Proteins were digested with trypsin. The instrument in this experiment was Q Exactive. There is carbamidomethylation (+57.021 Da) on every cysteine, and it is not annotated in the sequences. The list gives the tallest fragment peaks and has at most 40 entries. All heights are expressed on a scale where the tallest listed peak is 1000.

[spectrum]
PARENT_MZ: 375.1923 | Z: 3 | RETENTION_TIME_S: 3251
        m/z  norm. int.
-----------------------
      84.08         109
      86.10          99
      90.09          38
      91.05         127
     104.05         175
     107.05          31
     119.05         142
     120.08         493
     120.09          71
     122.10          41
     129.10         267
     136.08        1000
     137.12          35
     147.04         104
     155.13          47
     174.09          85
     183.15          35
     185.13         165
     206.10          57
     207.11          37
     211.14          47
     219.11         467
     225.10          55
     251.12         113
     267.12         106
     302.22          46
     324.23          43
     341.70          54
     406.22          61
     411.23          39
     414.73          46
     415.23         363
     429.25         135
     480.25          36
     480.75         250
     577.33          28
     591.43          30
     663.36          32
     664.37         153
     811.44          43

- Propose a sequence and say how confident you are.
  YMFSR[Label:13C(6)15N(4)]PFR[Label:13C(6)15N(4)]
Probability correct: 0.99
Other possibilities: none close

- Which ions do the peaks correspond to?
  y1 +R[Label:13C(6)15N(4)] 185.13 | y3 +PF 429.25 | y5²⁺ +SR[Label:13C(6)15N(4)] 341.70 | y6²⁺ +F 415.23 | y7²⁺ +M 480.75 | y6-H2O 811.44 | y6-H2O²⁺ 406.22 | a2 267.12 | imm(M) 104.05 | imm(F) 120.08 | imm(Y) 136.08

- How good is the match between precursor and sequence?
  From the calculated m/z, 375.1922, an error of +0.3 ppm follows.